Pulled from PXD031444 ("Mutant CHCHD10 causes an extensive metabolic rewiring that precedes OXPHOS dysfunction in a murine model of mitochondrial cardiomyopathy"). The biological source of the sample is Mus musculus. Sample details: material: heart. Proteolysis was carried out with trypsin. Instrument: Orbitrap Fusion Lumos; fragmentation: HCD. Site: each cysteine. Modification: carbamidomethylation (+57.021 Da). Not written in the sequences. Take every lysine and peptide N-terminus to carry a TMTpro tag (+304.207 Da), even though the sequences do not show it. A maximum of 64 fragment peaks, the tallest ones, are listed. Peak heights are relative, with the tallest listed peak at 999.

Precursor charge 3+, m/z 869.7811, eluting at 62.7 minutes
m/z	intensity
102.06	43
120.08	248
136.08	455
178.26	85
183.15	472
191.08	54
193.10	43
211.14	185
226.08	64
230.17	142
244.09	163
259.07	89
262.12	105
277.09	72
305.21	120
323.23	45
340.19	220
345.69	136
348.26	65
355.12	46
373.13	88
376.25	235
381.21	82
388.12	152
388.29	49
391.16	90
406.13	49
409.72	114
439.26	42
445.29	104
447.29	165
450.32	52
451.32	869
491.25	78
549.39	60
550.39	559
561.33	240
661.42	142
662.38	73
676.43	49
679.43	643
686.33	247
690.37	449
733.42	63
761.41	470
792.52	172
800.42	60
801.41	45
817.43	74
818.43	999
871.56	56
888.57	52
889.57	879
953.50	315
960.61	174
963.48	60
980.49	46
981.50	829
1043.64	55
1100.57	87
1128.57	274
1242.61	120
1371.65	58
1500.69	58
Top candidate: AANEAGYFNEEM(ox)APIEVK - 99%
PTMs: oxidation on M12
Molecular formula: C103[13C]14H181N23[15N]4O37S
Calculated mass: 2606.3183 Da
Precursor mass error: +1.2 ppm
Explained intensity: 89%
Protein: 3-ketoacyl-CoA thiolase, mitochondrial (Acaa2, Q8BWT1)
Precursor neutral mass: 2606.321 Da
Explained peaks: 102.06: Imm-E | 120.08: Imm-F | 136.08: Imm-Y | 183.15: int. PI-CO | 211.14: int. PI | 226.08: int. NE-H2O | 244.09: int. NE | 259.07: int. EM(ox)-H2O | 262.12: int. FN | 277.09: int. EM(ox) | 305.21: tag ion | 340.19: int. PIE | 348.26: a1 | 355.12: int. NEE-H2O | 373.13: int. NEE | 376.25: b1 | 388.12: int. EEM(ox)-H2O | 391.16: int. FNE | 406.13: int. EEM(ox) | 439.26: int. PIEV | 445.29: y5^2 | 447.29: b2 | 451.32: y1 | 550.39: y2 | 561.33: b3 | 661.42: y3-H2O | 662.38: a4 | 679.43: y3 | 690.37: b4 | 733.42: a5 | 761.41: b5 | 792.52: y4 | 800.42: b6-H2O | 801.41: b6-NH3 | 818.43: b6 | 871.56: y5-H2O | 889.57: y5 | 953.50: a7 | 960.61: y6 | 963.48: b7-H2O | 981.50: b7 | 1043.64: y7-CH4SO | 1100.57: a8 | 1128.57: b8 | 1242.61: b9 | 1371.65: b10 | 1500.69: b11